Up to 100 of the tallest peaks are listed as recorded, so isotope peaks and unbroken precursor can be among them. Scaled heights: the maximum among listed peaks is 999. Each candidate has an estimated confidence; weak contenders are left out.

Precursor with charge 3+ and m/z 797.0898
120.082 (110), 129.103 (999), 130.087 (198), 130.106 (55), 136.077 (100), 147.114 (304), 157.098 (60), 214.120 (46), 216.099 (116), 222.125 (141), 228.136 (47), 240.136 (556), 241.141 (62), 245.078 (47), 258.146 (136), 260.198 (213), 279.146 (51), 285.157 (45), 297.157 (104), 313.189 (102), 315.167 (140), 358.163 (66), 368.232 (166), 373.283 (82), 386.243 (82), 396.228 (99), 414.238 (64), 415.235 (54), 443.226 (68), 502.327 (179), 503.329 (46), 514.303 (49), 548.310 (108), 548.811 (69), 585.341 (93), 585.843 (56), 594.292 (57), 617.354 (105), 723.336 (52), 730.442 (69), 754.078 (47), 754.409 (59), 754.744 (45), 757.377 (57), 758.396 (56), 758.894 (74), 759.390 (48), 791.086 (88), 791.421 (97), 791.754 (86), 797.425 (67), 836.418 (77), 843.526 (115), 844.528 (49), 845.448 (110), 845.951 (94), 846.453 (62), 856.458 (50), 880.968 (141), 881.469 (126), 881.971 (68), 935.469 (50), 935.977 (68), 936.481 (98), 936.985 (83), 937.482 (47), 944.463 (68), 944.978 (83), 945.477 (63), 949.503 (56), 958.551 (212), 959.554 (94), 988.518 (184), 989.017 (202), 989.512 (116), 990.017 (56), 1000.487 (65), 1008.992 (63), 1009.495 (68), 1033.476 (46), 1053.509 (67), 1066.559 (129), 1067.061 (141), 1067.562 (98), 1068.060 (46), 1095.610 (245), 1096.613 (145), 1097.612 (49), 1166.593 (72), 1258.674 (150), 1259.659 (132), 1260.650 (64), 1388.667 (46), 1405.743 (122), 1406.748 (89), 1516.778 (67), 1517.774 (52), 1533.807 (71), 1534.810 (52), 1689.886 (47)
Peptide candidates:
#1 EKGVSQAGVQFYHDLIDELIK [very high]
Molecular formula: C108H169N27O34; Intensity explained: 84%; Bonds covered: 19 of 20; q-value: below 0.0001
Peak labels:
- 147.114: y1
- 260.198: y2
- 373.283: y3
- 502.327: y4
- 617.354: y5
- 730.442: y6
- 843.526: y7
- 958.551: y8
- 1095.610: y9
- 548.310: y9(2+)
- 1258.674: y10
- 1405.743: y11
- 1533.807: y12
- 1689.886: y14
- 845.448: y14(2+)
- 880.968: y15(2+)
- 988.518: y17(2+)
- 1066.559: y19(2+)
- 754.078: y20(3+)
- 258.146: b2
- 315.167: b3
- 414.238: b4
- 757.377: b8
- 856.458: b9
- 944.463: b17(2+)
- 1008.992: b18(2+)
- 129.103: y1-H2O
- 130.087: y1-NH3
- 1516.778: y12-NH3
- 758.396: y12-H2O(2+)
- 758.894: y12-NH3(2+)
- 936.481: y16-NH3(2+)
- 240.136: b2-H2O
- 297.157: b3-H2O
- 396.228: b4-H2O
- 935.469: b17-H2O(2+)
- 1000.487: b18-NH3(2+)
- 386.243: a4
- 791.086: precursor-H2O(3+)
- 157.098: int. GV
- 216.099: int. SQ
- 228.136: int. VQ
- 245.078: int. DE
- 285.157: int. GVQ
- 358.163: int. IDE
- 120.082: Imm-F
- 136.077: Imm-Y
- 130.106: y1-H2O 13C
- 241.141: b2-H2O 13C
- 503.329: y4 13C
- 548.811: y9(2+) 13C
- 754.409: y20(3+) 13C
- 754.744: y20(3+) 13C2
- 759.390: y12-NH3(2+) 13C
- 791.421: precursor-H2O(3+) 13C
- 791.754: precursor-H2O(3+) 13C2
- 844.528: y7 13C
- 845.951: y14(2+) 13C
- 846.453: y14(2+) 13C2
- 881.469: y15(2+) 13C
- 881.971: y15(2+) 13C2
- 935.977: b17-H2O(2+) 13C
- 936.985: y16-NH3(2+) 13C
- 937.482: y16-NH3(2+) 13C2
- 959.554: y8 13C
- 989.017: y17(2+) 13C
- 989.512: y17(2+) 13C2
- 990.017: y17(2+) 13C3
- 1009.495: b18(2+) 13C
- 1067.061: y19(2+) 13C
- 1067.562: y19(2+) 13C2
- 1068.060: y19(2+) 13C3
- 1096.613: y9 13C
- 1097.612: y9 13C2
- 1406.748: y11 13C
- 1517.774: y12-NH3 13C
- 1534.810: y12 13C

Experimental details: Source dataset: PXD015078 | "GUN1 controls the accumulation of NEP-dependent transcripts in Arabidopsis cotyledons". The sample was obtained from Arabidopsis thaliana. Sample conditions: strain: Col-0; genotype: wild type; material: seedlings (cotyledons); treatment: lincomycin; time: 6 days after sowing; extract: soluble protein fraction. Protein digestion was performed with trypsin. Analysis was carried out on Q Exactive.